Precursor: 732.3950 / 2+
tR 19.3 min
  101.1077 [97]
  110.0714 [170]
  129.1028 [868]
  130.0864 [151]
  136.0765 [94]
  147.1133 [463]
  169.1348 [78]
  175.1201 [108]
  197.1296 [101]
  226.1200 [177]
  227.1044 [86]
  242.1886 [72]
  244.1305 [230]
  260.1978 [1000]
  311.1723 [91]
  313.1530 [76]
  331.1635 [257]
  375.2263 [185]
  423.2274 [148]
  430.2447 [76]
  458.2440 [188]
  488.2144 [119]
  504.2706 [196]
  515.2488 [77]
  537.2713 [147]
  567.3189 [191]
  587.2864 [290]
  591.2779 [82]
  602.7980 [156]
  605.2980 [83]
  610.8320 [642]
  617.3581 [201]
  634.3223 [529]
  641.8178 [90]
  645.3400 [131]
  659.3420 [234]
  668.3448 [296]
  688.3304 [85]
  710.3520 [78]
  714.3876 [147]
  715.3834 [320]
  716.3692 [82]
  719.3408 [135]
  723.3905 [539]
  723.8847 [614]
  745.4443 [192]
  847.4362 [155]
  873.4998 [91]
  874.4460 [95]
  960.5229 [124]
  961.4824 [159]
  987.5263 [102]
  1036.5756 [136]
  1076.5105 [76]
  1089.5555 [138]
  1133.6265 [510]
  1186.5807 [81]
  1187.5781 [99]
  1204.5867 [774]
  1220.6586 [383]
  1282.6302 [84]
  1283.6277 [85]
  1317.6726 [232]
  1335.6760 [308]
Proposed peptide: KDSPYQKLEDLK (99%)
PTMs: none
Elemental formula: C65H106N16O22
From protein: Phosphonate ABC transporter, periplasmic phosphonate-binding protein, putative (DVU_1937, Q72AQ5)
Residues: 154-165
Measured neutral mass: 1462.775 Da
What each peak is:
y1	147.11
y2	260.20
y3	375.23
y4	504.27
y5	617.36
y6	745.44
y7	873.50
y8	1036.58
y9	1133.63
y9 2+	567.32
y10	1220.66
y10 2+	610.83
y11	1335.68
y11 2+	668.34
b2	244.13
b3	331.16
b5	591.28
b6	719.34
b7	847.44
b8	960.52
b9	1089.56
b10	1204.59
b10 2+	602.80
b11	1317.67
b11 2+	659.34
y1-H2O	129.10
y1-NH3	130.09
y2-H2O	242.19
b2-H2O	226.12
b2-NH3	227.10
b3-H2O	313.15
b10-H2O	1186.58
b10-NH3	1187.58
a1	101.11
precursor-H2O 2+	723.39
precursor-NH3 2+	723.88
Y immonium	136.08

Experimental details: Species in the dataset: Nitratidesulfovibrio vulgaris str. Hildenborough and Methanococcus maripaludis S2. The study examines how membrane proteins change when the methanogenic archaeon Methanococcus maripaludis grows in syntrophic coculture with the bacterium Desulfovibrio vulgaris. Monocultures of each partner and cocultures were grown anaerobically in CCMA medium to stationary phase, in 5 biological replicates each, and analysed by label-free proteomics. Digested with trypsin. Instrument: Orbitrap Exploris 480 (fragmentation by HCD).